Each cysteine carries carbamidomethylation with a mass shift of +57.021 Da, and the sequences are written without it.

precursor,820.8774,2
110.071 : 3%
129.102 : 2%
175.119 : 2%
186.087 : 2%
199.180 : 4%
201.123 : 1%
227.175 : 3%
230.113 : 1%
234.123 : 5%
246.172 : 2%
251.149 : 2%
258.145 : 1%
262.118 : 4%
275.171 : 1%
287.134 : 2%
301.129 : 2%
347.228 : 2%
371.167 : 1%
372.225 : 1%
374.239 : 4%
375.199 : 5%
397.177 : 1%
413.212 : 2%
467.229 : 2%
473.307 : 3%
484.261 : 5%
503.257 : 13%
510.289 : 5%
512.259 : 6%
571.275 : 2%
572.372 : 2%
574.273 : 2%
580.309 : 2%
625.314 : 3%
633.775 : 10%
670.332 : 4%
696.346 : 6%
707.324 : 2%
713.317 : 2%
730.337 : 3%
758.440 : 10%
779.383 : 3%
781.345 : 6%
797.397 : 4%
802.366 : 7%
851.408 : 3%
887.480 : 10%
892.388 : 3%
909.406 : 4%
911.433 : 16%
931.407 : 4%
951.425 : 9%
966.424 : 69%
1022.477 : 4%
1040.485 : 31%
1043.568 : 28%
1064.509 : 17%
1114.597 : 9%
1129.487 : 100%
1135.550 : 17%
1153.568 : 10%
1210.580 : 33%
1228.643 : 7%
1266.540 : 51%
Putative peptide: NFLHYGQYDQAER [near certain, 99%]
Chemical formula: C73H101N21O23 | Calculated monoisotopic mass: 1639.7379 Da | Precursor mass error: +1.4 ppm | Cleavages seen: 9 of 12 | Order taken from the database: N1-F2, Y8-D9, A11-E12
Fragment assignments:
y9	1129.49
y8	966.42
b10	1266.54
y4	503.26
b10(2+)	633.78
b4	512.26
y6	781.35
a2	234.12
b3	375.20
a4	484.26
y7	909.41
b2	262.12
y7-NH3	892.39
H immonium	110.07
y1	175.12
internal HY	301.13
internal GQ	186.09
internal LH	251.15
y2-NH3	287.13
Probable second peptide in the scan: IIANNAGVEGEVVVQK (2+, m/z 820.45): b2 227.18, y2 275.17, y3 374.24, y4 473.31, y5 572.37, y7 758.44, y8 887.48, y10 1043.57, y12 1228.64

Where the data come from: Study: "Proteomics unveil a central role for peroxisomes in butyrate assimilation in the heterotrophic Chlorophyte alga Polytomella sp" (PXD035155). The sample was prepared from Polytomella sp. SAG 198.80. Experimental condition: strain: SAG 198.80; material: cells; medium: HAP medium with acetate (1 gC/L); time: exponential growth phase. The peptides result from digestion with trypsin. Note that the instrument was Q Exactive HF.